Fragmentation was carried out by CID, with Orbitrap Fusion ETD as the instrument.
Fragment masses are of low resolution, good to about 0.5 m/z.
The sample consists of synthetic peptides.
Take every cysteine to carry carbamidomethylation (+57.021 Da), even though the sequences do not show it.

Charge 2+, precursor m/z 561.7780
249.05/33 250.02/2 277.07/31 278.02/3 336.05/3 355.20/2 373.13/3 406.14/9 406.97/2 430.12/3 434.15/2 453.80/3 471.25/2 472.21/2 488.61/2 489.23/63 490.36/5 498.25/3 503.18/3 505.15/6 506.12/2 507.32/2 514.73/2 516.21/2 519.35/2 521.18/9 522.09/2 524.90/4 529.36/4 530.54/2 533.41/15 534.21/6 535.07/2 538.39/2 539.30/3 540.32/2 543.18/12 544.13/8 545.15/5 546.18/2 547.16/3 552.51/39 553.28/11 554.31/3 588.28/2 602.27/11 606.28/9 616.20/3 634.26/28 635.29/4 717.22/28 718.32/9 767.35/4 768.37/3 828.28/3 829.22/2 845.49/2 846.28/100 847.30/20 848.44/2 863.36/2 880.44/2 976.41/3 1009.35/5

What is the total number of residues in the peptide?
9 residues.

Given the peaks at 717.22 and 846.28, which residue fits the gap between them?
Peak-to-peak difference 129.06; matches glutamate (E), residue mass 129.04.

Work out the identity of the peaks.
249.05,a2
277.07,b2
406.14,b3
406.97,b3 M+1
489.23,y4
490.36,y4 M+1
503.18,b4-H2O
505.15,y8++
521.18,b4
522.09,b4 M+1
552.51,precursor-H2O++
602.27,y5
606.28,a5
616.20,b5-H2O
634.26,b5
635.29,b5 M+1
717.22,y6
718.32,y6 M+1
846.28,y7
847.30,y7 M+1
976.41,b8
1009.35,y8

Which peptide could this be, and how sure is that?
LYEDIPNMK
Confidence: 0.99

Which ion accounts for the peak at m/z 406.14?
The peak at m/z 406.14 is assigned to b3, which represents the first 3 residues (LYE), charge 1+.

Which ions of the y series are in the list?
y4, y5, y6, y7 and y8.

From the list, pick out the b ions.
b2, b3, b4, b5 and b8.

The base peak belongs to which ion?
The peak at m/z 846.28 is assigned to y7, which represents the last 7 residues (EDIPNMK), charge 1+.